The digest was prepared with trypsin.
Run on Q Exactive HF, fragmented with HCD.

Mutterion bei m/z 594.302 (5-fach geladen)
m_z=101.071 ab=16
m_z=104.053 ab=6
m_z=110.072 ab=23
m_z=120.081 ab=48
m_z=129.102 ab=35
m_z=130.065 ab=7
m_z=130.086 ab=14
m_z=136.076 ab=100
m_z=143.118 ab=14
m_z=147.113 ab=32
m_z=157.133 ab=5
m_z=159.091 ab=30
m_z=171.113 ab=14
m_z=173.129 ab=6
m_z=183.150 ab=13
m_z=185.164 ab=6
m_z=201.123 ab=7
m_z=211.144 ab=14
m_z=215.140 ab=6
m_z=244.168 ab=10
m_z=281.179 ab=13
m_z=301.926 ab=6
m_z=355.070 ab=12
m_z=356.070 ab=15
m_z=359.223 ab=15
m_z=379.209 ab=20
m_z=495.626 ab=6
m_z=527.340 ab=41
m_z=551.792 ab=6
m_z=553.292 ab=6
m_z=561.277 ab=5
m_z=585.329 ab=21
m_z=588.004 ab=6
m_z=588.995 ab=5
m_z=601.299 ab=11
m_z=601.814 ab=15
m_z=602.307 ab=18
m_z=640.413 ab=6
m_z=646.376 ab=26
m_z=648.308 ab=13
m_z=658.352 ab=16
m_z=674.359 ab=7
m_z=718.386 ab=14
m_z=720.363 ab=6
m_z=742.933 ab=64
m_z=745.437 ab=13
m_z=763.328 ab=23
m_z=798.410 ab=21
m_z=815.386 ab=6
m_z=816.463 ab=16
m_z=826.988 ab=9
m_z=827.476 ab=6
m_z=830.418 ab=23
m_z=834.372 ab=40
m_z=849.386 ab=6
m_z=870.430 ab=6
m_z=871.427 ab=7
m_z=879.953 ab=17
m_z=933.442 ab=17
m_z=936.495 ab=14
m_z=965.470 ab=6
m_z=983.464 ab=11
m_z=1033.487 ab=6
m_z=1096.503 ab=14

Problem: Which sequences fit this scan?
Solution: LQHPLGVAWDEERQVLYVADSYNHK
Certainty: 99%
Lower-ranked matches: -

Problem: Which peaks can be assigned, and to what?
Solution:
m/z 101.071: Imm-Q
m/z 110.072: Imm-H
m/z 129.102: y1-H2O
m/z 130.086: y1-NH3
m/z 136.076: Imm-Y
m/z 143.118: LG-CO internal
m/z 147.113: y1
m/z 159.091: Imm-W
m/z 171.113: LG internal
m/z 183.150: PL-CO internal
m/z 211.144: PL internal
m/z 379.209: b3
m/z 561.277: y4
m/z 646.376: b6
m/z 648.308: y5
m/z 745.437: b7
m/z 763.328: y6
m/z 816.463: b8
m/z 830.418: b14(2+)
m/z 834.372: y7
m/z 871.427: b15-NH3(2+)
m/z 879.953: b15(2+)
m/z 933.442: y8
m/z 936.495: b16(2+)
m/z 983.464: y16(2+)
m/z 1096.503: y9

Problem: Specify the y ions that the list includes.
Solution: y1, y4, y5, y6, y7, y8, y9 and y16.

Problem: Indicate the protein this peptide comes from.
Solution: NHL repeat-containing protein 2 (Nhlrc2, Q8BZW8), residues 474 to 498.

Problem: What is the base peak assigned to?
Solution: The signal at m/z 136.076 is annotated Imm-Y: the immonium ion of tyrosine.

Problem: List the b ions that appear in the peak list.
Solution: b3, b6, b7, b8, b14, b15 and b16.